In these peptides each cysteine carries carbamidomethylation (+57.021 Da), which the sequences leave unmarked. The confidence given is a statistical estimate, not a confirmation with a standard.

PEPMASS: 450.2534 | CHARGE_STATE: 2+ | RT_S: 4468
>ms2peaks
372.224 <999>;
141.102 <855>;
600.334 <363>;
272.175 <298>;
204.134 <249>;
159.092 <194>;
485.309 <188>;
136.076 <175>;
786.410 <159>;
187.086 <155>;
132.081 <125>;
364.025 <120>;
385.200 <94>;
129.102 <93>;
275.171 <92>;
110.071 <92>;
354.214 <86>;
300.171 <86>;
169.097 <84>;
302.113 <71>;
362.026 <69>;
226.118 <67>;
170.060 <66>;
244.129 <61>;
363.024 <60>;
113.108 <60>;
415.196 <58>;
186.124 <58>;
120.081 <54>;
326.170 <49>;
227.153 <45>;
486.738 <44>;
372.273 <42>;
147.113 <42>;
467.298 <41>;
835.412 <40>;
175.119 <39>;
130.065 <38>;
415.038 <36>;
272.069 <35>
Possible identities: {"LWDLPAGK": 0.99}
Chemical formula: C43H66N10O11
Monoisotopic mass: 898.4913 Da
Mass error: +1.1 ppm
Bonds covered: 7 of 7
Measured neutral mass: 898.492 Da
Labelled peaks: {"y1": 147.113, "y2": 204.134, "y3": 275.171, "y4": 372.224, "y5": 485.309, "y6": 600.334, "y7": 786.410, "b2": 300.171, "b3": 415.196, "y1-H2O": 129.102, "y2-H2O": 186.124, "y4-H2O": 354.214, "y7-NH3²⁺": 385.200, "a2": 272.175, "int(PA-CO)": 141.102, "int(PA)": 169.097, "int(PAG)": 226.118, "int(WD)": 302.113, "int(DLP)": 326.170, "immonium W": 159.092}

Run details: Organism of origin: Chlamydomonas reinhardtii. Sample conditions: strain: 21gr (CC-1690, mt+); genotype: wild type; material: cilia. Enzymatic digestion was performed using trypsin. Acquisition details: instrument Q Exactive HF, fragmentation HCD.